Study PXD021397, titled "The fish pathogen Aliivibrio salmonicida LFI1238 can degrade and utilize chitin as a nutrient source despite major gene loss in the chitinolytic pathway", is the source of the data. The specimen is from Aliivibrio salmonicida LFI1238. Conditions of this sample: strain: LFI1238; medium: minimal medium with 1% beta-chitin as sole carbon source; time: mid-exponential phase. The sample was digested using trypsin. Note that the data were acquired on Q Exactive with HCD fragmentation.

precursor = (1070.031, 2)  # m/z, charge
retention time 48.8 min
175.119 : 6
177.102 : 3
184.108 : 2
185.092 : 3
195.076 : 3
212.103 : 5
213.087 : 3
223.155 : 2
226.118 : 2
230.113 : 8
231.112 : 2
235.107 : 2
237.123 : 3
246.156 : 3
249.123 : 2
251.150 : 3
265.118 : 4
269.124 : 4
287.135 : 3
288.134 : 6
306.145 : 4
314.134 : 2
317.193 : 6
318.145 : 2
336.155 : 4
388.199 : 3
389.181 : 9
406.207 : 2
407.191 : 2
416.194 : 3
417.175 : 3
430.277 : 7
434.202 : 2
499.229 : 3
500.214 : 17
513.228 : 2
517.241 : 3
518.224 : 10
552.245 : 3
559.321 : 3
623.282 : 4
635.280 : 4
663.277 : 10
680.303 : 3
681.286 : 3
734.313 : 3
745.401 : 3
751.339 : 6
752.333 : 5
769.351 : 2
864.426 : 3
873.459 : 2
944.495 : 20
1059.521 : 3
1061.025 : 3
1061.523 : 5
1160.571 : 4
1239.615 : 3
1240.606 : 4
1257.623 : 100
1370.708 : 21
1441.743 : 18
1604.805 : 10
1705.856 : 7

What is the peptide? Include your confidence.
QTGFTYALPTDAQWEIAAR
Chance of being right: 99%

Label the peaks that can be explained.
175.12 is y1+, 246.16 is y2+, 317.19 is y3+, 430.28 is y4+, 559.32 is y5+, 745.40 is y6+, 873.46 is y7+, 944.50 is y8+, 1059.52 is y9+, 1160.57 is y10+, 1257.62 is y11+, 1370.71 is y12+, 1441.74 is y13+, 1604.81 is y14+, 1705.86 is y15+, 230.11 is b2+, 287.14 is b3+, 434.20 is b4+, 769.35 is b7+, 1239.62 is y11-H2O+, 1240.61 is y11-NH3+, 212.10 is b2-H2O+, 213.09 is b2-NH3+, 269.12 is b3-H2O+, 416.19 is b4-H2O+, 417.18 is b4-NH3+, 517.24 is b5-H2O+, 518.22 is b5-NH3+, 680.30 is b6-H2O+, 681.29 is b6-NH3+, 751.34 is b7-H2O+, 864.43 is b8-H2O+, 406.21 is a4+, 1061.03 is prec-H2O++, 1061.52 is prec-NH3++, 231.11 is int(FT-H2O), 235.11 is int(YA), 237.12 is int(TY-CO), 249.12 is int(FT), 265.12 is int(TY), 288.13 is int(TGF-H2O), 306.15 is int(TGF), 314.13 is int(PTD), 318.15 is int(TYA-H2O), 336.16 is int(TYA), 407.19 is int(TGFT), 513.23 is int(PTDAQ)

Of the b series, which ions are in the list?
b2, b3, b4 and b7.

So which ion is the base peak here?
m/z: 1257.623 | Ion: y11+ | Description: the last 11 residues (PTDAQWEIAAR), charge 1+